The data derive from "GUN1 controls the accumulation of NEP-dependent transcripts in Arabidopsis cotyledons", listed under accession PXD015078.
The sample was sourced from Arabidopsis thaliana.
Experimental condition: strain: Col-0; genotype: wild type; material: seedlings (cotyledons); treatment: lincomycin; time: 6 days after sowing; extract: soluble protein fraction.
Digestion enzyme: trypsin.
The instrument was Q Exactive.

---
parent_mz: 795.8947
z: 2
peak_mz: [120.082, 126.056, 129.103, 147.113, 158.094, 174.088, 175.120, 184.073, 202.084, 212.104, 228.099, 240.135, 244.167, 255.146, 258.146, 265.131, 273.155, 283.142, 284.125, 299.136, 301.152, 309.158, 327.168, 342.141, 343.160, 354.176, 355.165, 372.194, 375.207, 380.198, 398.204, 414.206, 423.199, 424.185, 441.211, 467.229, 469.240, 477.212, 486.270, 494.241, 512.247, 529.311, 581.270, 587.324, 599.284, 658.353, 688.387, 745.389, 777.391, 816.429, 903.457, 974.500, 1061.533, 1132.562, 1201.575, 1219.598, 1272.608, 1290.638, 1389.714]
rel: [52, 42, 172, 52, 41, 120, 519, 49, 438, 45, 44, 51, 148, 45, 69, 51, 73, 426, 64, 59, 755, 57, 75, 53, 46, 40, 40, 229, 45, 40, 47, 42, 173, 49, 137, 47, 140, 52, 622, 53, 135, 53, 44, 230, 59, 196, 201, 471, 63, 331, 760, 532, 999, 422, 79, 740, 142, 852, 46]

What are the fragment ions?
158.094,y1-NH3
174.088,a2
175.120,y1
184.073,b2-H2O
202.084,b2
240.135,internal SVA-H2O
258.146,internal SVA
273.155,a3
283.142,b3-H2O
284.125,b3-NH3
301.152,b3
354.176,b4-H2O
355.165,b4-NH3
372.194,b4
441.211,b5-H2O
469.240,y4-NH3
486.270,y4
512.247,b6-H2O
587.324,y5
599.284,b7-H2O
658.353,y6
745.389,y7
816.429,y8
903.457,y9
974.500,y10
1061.533,y11
1132.562,y12
1201.575,y13-H2O
1219.598,y13
1272.608,y14-H2O
1290.638,y14
1389.714,y15

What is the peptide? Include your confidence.
NSVASASASASATPVDR
Estimated probability: 0.99
Lower-ranked matches: none found

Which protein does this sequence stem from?
Uncharacterized protein (AN1_LOCUS1855, A0A654EBN1), residues 18 to 34; the same sequence is also encoded elsewhere (other genes: 2).

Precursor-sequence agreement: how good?
Error in ppm: +6.5 (calculated m/z 795.8895).

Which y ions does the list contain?
y1, y4, y5, y6, y7, y8, y9, y10, y11, y12, y13, y14 and y15.

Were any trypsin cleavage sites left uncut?
Zero.